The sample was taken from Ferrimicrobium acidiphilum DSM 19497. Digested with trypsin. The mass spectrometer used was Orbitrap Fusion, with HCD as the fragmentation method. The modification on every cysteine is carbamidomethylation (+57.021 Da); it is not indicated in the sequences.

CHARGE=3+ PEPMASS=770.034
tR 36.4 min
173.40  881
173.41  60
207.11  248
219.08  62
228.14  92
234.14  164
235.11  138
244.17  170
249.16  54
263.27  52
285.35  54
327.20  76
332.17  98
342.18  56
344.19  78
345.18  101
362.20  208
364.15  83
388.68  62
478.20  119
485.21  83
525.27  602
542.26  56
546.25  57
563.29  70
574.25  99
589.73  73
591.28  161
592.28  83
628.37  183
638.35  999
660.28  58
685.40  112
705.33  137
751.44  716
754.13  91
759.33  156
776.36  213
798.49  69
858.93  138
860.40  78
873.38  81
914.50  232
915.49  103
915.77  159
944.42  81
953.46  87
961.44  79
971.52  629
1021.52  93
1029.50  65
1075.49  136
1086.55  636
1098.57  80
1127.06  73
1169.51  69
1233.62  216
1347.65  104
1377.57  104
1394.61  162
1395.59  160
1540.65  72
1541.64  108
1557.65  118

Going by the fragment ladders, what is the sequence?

Precursor m/z = 770.034, charge = 3+, neutral mass = 2307.080 Da.

Start at 19.018 (water plus a proton) and follow the y series from the C-terminus:
y2 234.14: +215.12 = a gap that could be K + S
y3 362.20: +128.06 = Q
y4 525.27: +163.07 = Y
y5 638.35: +113.08 = L/I
y6 751.44: +113.09 = L/I
y7 914.50: +163.06 = Y
y8 971.52: +57.02 = G
y9 1086.55: +115.03 = D
y10 1233.62: +147.07 = F
y11 1347.65: +114.03 = N
Step from the last y ion to MH+: 960.44 = unidentified residues

b series (read from the N-terminus; start 1.007, a proton):
b2 235.11: +234.10 = a gap that could be A + Y, or F + S, or H + P
b3 364.15: +129.04 = E
b4 478.20: +114.05 = N
b5 591.28: +113.08 = L/I
b6 705.33: +114.05 = N
b7 776.36: +71.03 = A
b? 961.44: +185.08 = a gap that could be A + N, or G + Q
b? 1075.49: +114.05 = N
b? 1394.61: +319.12 = unidentified residues

From these steps alone: [gap 234.10]ENLNA[gap 185.08]NFDGYLLYQ[gap 215.12]. I and L are not distinguished.

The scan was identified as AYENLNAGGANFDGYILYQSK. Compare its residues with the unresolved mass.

- AY: calculated 234.100, observed 234.10
- GGA: calculated 185.080, observed 185.08
- SK: calculated 215.127, observed 215.12
Its calculated mass is 2307.081 Da, and the precursor gives 2307.080.

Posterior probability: 99%
Interpreted peaks:
234.14  y2
362.20  y3
525.27  y4
638.35  y5
751.44  y6
914.50  y7
971.52  y8
1086.55  y9
1233.62  y10
1347.65  y11
235.11  b2
364.15  b3
478.20  b4
591.28  b5
705.33  b6
776.36  b7
961.44  b10
1075.49  b11
1394.61  b14
1557.65  b15
344.19  y3-H2O
345.18  y3-NH3
574.25  b5-NH3
759.33  b7-NH3
873.38  b9-NH3
944.42  b10-NH3
1377.57  b14-NH3
1540.65  b15-NH3
207.11  a2
563.29  a5
228.14  internal NL
342.18  internal NLN
1541.64  b15-NH3 M+1